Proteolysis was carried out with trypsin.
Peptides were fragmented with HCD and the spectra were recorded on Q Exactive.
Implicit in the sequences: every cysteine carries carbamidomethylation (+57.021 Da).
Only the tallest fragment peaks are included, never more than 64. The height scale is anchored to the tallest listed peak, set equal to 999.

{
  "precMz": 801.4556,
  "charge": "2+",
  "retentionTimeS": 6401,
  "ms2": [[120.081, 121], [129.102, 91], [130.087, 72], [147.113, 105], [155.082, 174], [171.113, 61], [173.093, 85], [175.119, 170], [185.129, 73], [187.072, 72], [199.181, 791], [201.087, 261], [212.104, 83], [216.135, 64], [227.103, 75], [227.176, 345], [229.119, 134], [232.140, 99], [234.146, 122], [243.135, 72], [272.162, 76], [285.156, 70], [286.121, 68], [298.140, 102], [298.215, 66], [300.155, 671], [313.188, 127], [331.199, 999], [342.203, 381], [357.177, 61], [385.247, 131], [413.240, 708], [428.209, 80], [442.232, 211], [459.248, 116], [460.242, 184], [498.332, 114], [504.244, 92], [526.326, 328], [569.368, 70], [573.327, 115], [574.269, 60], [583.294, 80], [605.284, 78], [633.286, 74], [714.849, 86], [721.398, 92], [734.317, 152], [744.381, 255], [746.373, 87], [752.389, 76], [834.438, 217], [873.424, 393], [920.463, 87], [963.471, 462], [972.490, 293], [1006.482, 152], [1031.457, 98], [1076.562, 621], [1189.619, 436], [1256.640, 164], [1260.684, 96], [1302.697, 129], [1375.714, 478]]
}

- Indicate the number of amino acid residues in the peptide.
  It has 14 residues.

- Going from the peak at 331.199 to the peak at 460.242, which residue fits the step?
  With a residue mass of 129.043, glutamate (E) matches the gap of 129.043.

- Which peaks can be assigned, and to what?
  y1 +K (147.113) | y2 +S (234.146) | y3 +P (331.199) | y4 +E (460.242) | y5 +L (573.327) | y7 +NF (834.438) | y9 +IE (1076.562) | y11 +AL (1260.684) | y12 +D (1375.714) | b2 +LI (227.176) | b3 +D (342.203) | b4 +A (413.240) | b5 +L (526.326) | y1-H2O (129.102) | y1-NH3 (130.087) | y2-H2O (216.135) | y3-H2O (313.188) | y4-H2O (442.232) | a2 (199.181) | a4 (385.247) | a5 (498.332) | int. AL (185.129) | int. DA (187.072) | int. EP (227.103) | int. ID (229.119) | int. IE (243.135) | int. ALI (298.215) | int. IDA (300.155) | int. IEN (357.177) | int. IENF (504.244) | immonium F (120.081)

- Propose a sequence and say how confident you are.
  LIDALIENFLEPSK (good, 90%)